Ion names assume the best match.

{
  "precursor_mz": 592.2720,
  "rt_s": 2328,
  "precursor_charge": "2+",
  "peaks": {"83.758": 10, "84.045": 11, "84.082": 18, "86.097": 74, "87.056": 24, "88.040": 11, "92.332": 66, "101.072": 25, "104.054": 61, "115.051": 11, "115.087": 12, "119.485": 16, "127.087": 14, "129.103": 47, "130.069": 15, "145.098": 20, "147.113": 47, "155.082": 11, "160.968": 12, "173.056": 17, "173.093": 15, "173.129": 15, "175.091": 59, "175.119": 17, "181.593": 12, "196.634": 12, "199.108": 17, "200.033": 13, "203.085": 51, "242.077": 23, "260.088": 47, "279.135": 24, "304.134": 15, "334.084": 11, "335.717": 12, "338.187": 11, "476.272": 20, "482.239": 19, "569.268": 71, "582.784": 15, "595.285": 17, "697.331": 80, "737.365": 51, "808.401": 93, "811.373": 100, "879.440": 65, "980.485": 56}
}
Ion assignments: 84.045 [imm. Q-17] | 86.097 [imm. L/I] | 87.056 [imm. N] | 88.040 [a1] | 101.072 [imm. Q] | 173.056 [b2] | 175.119 [y1] | 242.077 [b3-18] | 260.088 [b3] | 338.187 [y2] | 482.239 [y4] | 569.268 [y5] | 697.331 [y6] | 811.373 [y7]
Possible peptides:
1. DGSLNQSSGYR, high
Modified residues: none
Precursor error: +2.5 ppm
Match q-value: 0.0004
Protein match: Tyrosine-protein kinase Fyn (Fyn, P39688)
Protein positions: 19-29
Species: Mus musculus
Measured neutral mass: 1182.529 Da

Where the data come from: organism=Mus musculus. Recorded for this sample: strain: F9; tumor type: teratocarcinoma; extract: membrane-enriched fraction. Digestion of the proteins employed trypsin. Which instrument and fragmentation? Q Exactive and HCD.